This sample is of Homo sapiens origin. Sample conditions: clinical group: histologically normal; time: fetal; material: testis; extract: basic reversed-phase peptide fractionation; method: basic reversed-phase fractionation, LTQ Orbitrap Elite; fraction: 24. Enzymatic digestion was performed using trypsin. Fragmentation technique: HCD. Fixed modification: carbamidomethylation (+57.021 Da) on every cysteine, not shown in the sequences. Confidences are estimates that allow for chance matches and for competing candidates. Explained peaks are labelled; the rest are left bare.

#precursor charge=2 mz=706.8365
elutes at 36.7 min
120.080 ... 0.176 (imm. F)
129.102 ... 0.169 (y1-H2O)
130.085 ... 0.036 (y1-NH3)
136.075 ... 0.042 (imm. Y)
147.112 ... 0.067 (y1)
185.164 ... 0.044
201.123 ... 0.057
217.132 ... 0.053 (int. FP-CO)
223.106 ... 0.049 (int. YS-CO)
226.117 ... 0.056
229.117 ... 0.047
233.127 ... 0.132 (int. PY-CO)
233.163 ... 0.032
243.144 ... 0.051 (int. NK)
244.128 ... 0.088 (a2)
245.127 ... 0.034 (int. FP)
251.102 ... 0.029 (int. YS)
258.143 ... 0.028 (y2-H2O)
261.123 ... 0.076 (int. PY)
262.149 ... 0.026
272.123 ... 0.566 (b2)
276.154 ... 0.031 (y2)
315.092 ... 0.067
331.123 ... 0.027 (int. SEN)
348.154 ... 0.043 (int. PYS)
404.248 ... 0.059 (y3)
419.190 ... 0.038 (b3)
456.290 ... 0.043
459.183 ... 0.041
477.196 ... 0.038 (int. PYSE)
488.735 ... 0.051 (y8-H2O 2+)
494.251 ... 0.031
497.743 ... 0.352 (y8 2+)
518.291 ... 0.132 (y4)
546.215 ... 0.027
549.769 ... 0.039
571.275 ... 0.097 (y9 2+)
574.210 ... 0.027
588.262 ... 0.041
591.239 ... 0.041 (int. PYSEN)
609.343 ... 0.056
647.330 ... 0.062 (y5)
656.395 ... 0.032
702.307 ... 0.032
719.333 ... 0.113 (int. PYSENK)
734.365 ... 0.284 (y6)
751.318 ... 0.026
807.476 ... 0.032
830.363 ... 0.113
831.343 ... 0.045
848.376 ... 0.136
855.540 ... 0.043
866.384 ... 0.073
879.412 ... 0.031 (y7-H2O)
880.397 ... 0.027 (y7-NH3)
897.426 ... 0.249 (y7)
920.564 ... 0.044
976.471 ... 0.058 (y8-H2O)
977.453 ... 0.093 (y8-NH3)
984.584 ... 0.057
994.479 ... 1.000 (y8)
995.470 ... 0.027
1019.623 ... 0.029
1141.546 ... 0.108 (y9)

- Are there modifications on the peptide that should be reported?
  Yes, the peptide bears carbamylation on the N-terminus.

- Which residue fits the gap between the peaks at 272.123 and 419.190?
  Gap 147.067: phenylalanine (F), residue mass 147.068.

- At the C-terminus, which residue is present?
  Lysine [K].

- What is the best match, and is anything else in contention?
  [+43.0058]-DIFPYSENKEK, probability 0.99